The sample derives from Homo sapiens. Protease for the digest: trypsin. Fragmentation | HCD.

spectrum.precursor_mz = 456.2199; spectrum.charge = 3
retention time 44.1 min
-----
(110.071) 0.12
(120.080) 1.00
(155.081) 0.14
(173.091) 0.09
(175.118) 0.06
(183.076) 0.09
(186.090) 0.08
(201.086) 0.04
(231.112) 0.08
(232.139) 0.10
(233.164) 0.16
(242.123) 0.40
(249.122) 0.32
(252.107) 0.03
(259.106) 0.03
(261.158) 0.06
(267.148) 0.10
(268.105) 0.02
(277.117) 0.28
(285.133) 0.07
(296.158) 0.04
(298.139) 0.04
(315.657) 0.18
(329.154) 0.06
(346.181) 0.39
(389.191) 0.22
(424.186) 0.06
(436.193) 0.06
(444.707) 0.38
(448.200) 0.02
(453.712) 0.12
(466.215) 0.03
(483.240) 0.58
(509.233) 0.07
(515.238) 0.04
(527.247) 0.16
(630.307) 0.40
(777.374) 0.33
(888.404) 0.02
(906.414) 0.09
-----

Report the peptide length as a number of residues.
Residue count: 11.

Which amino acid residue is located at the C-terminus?
Arginine (R)

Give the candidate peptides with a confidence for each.
EALFQ(+0.98)FFHNGR
Match confidence: 0.99
Could also be: none

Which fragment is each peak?
175.118 is y1; 232.139 is y2; 346.181 is y3; 483.240 is y4; 242.123 is y4^2+; 630.307 is y5; 315.657 is y5^2+; 777.374 is y6; 389.191 is y6^2+; 906.414 is y7; 453.712 is y7^2+; 527.247 is y8^2+; 201.086 is b2; 329.154 is y3-NH3; 466.215 is y4-NH3; 183.076 is b2-H2O; 296.158 is b3-H2O; 173.091 is a2; 233.164 is int(LF-CO); 249.122 is int(FQ(+0.98)-CO); 252.107 is int(HN); 261.158 is int(LF); 277.117 is int(FQ(+0.98)); 285.133 is int(FH); 424.186 is int(FQ(+0.98)F); 110.071 is H immonium; 120.080 is F immonium